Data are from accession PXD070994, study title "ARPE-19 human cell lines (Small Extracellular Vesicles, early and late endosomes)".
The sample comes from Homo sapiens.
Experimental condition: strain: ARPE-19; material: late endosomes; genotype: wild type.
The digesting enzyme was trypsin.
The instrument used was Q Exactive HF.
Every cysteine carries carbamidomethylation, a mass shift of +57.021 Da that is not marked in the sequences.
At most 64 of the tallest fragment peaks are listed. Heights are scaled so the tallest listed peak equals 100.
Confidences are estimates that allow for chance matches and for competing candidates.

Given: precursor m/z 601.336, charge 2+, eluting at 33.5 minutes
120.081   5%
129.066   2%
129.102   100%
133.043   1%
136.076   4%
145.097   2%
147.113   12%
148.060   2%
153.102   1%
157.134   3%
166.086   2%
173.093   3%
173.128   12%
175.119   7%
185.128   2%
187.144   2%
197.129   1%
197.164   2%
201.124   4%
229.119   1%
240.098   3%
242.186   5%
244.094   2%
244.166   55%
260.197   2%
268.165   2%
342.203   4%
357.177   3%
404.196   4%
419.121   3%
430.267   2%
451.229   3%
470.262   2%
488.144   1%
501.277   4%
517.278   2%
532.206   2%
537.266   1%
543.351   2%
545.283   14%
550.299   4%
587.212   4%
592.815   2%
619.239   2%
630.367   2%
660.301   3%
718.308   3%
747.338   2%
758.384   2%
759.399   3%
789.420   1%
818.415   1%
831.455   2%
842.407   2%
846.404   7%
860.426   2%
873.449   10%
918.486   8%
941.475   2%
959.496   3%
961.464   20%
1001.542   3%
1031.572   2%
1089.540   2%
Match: SLKNEILCPK
Posterior probability: 99%
Modifications: only the fixed ones
Calculated monoisotopic mass: 1200.6536 Da
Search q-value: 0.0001
Protein match: SLIT and NTRK-like protein 4 (SLITRK4, Q8IW52)
Protein's organism: Homo sapiens
Precursor neutral mass: 1200.657 Da
Peak assignments:
y1-H2O: 129.102
immonium C(cam): 133.043
y1: 147.113
a2: 173.128
b2: 201.124
y2: 244.166
internal NEI: 357.177
y3: 404.196
internal NEIL: 470.262
y8++: 501.277
y4: 517.278
precursor-NH3++: 592.815
y5: 630.367
y6: 759.399
y7: 873.449
b8-NH3: 941.475
y8: 1001.542